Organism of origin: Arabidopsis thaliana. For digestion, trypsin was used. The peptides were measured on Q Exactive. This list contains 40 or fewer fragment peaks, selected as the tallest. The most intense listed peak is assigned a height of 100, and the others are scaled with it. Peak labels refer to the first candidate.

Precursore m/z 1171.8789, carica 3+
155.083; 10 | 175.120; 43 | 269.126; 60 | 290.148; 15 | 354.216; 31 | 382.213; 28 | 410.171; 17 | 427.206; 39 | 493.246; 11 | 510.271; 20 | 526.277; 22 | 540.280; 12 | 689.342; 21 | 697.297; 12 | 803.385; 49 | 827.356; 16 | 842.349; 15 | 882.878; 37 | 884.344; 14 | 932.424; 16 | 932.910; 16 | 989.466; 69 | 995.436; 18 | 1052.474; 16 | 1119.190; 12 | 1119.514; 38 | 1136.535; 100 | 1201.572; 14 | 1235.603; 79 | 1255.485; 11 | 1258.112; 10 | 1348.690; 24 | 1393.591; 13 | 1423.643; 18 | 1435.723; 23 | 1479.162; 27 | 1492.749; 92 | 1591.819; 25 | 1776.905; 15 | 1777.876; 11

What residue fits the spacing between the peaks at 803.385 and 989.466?
The gap amounts to 186.081; the matching residue is tryptophan (W) at residue mass 186.079.

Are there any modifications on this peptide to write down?
Yes. Mods: carbamidomethylation on C9.

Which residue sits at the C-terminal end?
That is arginine (R).

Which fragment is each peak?
y1 +R at 175.120, y2 +D at 290.148, y3 +H at 427.206, y4 +V at 526.277, y5 +Y at 689.342, y6 +N at 803.385, y7 +W at 989.466, y8 +F at 1136.535, y9 +V at 1235.603, y10 +I at 1348.690, y11 +S at 1435.723, y12 +G at 1492.749, y13 +V at 1591.819, y15 +GQ at 1776.905, y24++ at 1423.643, y29+++ at 1119.190, b6 at 540.280, y8-NH3 at 1119.514, y25-NH3++ at 1479.162, b5-NH3 at 410.171, internal PG at 155.083, internal PGN at 269.126, internal PGNI at 382.213, internal PGNIQ at 510.271

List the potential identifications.
ASPGNIQGC(+57.02)DLHEGDWGQVGSIVFWNYVHDR
Confidence in the match: firm
Competing matches: none in contention